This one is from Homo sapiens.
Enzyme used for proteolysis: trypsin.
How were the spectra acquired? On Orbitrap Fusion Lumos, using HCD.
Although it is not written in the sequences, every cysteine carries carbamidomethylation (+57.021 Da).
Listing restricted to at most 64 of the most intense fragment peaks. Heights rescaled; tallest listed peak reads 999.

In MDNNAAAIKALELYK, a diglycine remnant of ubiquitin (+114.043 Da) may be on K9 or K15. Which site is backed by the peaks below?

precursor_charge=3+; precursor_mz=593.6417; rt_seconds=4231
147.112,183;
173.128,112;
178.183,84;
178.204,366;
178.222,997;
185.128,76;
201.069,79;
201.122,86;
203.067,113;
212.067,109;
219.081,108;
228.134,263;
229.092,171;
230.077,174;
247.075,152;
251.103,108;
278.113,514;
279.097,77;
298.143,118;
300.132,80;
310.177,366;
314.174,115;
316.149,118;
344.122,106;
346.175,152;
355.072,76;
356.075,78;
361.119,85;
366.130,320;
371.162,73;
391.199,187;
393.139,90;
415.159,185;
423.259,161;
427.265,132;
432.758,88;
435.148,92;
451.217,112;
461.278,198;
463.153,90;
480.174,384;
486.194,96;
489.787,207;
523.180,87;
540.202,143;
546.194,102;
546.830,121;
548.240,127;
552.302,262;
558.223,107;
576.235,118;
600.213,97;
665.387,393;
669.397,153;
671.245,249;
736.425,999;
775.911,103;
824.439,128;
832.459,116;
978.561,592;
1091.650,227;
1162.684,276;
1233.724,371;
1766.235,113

ion(s): y2 at 310.177, y5 at 665.387 and y6 at 736.425 | fits: K9 | does not fit: K15. The site is K9, that is, MDNNAAAIK(+114.04)ALELYK.

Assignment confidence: 99%
Ion assignments: 147.11 (y1), 310.18 (y2), 423.26 (y3), 552.30 (y4), 665.39 (y5), 736.43 (y6), 978.56 (y7), 489.79 (y7^2), 1091.65 (y8), 1162.68 (y9), 1233.72 (y10), 824.44 (y14^2), 247.08 (b2), 361.12 (b3), 546.19 (b5), 600.21 (b6-17), 671.25 (b7-17), 219.08 (a2), 185.13 (int. AI), 229.09 (int. NN), 230.08 (int. DN), 300.13 (int. NNA), 344.12 (int. DNN), 415.16 (int. DNNA), 427.27 (int. AIK(+114.04))